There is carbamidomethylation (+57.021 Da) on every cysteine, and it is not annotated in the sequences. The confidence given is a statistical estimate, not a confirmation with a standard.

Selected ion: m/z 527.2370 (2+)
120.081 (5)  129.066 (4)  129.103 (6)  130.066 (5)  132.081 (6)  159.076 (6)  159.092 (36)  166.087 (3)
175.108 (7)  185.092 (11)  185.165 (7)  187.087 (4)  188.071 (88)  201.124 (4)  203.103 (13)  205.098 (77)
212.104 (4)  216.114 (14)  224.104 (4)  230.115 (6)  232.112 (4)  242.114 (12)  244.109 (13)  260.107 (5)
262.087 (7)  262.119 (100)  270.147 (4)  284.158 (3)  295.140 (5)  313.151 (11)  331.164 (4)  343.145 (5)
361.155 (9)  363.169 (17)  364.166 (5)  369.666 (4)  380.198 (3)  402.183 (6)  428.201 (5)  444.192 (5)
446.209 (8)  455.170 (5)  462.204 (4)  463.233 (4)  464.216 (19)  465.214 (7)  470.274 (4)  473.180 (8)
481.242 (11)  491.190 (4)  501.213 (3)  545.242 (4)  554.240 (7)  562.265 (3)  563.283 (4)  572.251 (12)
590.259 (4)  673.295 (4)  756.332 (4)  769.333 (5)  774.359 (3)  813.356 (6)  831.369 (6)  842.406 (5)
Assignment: AGTTCVTTGW
Probability correct: 99%
Also possible: n/a
PTMs: only the fixed ones | Monoisotopic mass: 1052.4597 Da | Explained intensity: 62% | Backbone bonds with an ion: 8 of 9 | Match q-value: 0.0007 | Organism: Bos taurus | Neutral mass: 1052.459 Da
Explained peaks:
262.119: y2
205.098: y1
159.092: immonium W
464.216: y4
363.169: y3
203.103: internal-TT
244.109: y2-H2O
572.251: b6-H2O
313.151: b4-H2O
185.092: internal-TT-H2O
361.155: internal-TCV
473.180: b5-H2O
446.209: y4-H2O
262.087: internal-TC
175.108: internal-TT-CO
831.369: b9-H2O
159.076: internal-GT
230.115: b3
343.145: internal-TCV-H2O
260.107: internal-CV
673.295: b7-H2O
212.104: b3-H2O
187.087: y1-H2O
201.124: internal-VT
491.190: b5
590.259: b6
232.112: internal-CV-CO
563.283: y5
331.164: b4
462.204: internal-TTCV
129.066: b2
562.265: a6
774.359: b8-H2O

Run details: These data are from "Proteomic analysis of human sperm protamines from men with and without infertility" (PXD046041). Sampled organism(s): Homo sapiens. Experimental condition: material: sperm; extract: acid-extracted protamines, gel bands of protamine 1 and 2. Proteins were subjected to digestion with chymotrypsin. For these measurements the instrument was Orbitrap Fusion Lumos.